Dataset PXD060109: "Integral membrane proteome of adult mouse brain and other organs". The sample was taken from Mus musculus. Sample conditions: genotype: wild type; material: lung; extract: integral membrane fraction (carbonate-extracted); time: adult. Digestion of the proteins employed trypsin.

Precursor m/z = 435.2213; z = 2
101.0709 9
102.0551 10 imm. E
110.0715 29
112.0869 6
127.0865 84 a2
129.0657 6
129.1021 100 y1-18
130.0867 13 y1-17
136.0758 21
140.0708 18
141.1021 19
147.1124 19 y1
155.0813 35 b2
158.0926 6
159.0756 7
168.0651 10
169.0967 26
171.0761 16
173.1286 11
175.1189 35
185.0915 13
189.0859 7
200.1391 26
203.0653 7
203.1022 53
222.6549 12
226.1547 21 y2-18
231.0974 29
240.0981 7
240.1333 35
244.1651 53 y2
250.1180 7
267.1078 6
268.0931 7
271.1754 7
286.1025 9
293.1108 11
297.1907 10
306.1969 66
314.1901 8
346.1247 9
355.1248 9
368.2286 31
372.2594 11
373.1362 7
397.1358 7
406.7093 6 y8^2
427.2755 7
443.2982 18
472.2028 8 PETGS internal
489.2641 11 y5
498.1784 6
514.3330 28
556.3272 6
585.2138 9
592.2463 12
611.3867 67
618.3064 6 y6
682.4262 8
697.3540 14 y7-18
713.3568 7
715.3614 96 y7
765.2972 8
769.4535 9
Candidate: GPPETGSPK
Certainty: 99%
Mods: none
Molecular formula: C37H60N10O14
Theoretical neutral mass: 868.4290 Da
Mass error: -1.1 ppm
Matched intensity: 37%
Source protein: Ankyrin-1 (Ank1, Q02357)
Location: 1753-1761